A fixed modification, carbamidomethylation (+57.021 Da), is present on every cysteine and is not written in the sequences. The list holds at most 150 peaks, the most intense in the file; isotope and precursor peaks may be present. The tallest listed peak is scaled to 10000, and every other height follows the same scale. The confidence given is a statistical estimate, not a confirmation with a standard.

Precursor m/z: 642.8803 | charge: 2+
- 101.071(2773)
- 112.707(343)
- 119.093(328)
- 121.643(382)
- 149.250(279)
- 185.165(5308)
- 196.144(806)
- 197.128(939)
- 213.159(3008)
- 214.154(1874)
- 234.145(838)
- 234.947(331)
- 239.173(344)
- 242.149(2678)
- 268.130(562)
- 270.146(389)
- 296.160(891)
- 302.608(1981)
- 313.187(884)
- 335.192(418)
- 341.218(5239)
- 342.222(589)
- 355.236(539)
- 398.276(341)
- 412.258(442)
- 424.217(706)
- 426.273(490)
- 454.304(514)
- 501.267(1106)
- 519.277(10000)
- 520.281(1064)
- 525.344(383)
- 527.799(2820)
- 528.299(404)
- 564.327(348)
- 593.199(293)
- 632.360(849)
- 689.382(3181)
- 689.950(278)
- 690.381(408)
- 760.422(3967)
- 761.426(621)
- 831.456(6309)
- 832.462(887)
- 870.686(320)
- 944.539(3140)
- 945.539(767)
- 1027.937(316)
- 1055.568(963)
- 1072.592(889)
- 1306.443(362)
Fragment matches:
- y2 +SK, 234.145
- y3 +T, 335.192
- y5 +PS, 519.277
- y6 +L, 632.360
- y7 +G, 689.382
- y8 +A, 760.422
- y9 +A, 831.456
- y10 +I, 944.539
- y11 +Q, 1072.592
- b2 +VI, 213.159
- b3 +Q, 341.218
- b4 +I, 454.304
- b5 +A, 525.344
- y5-H2O, 501.267
- y11-NH3, 1055.568
- y11-H2O 2+, 527.799
- a2, 185.165
- internal IQ-CO, 214.154
- internal IQ, 242.149
- internal QIA, 313.187
- internal IQI, 355.236
- internal IQIA, 426.273
- Q immonium, 101.071
- b3 13C, 342.222
- y5 13C, 520.281
- y11-H2O 2+ 13C, 528.299
- y7 13C, 690.381
- y8 13C, 761.426
- y9 13C, 832.462
- y10 13C, 945.539
Interpretation: VIQIAAGLPSTSK
Confidence in the match: 0.99
Elemental formula: C57H101N15O18 | Precursor mass error: +0.9 ppm | Intensity explained: 85% | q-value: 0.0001

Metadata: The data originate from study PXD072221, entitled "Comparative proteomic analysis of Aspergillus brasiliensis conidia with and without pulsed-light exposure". Sample from Aspergillus brasiliensis CBS 101740. Sample details: strain: CBS 101740; material: conidia; treatment: untreated control; dose: 0 J/cm2. Proteins were proteolysed with trypsin. Instrument for these spectra: Q Exactive HF.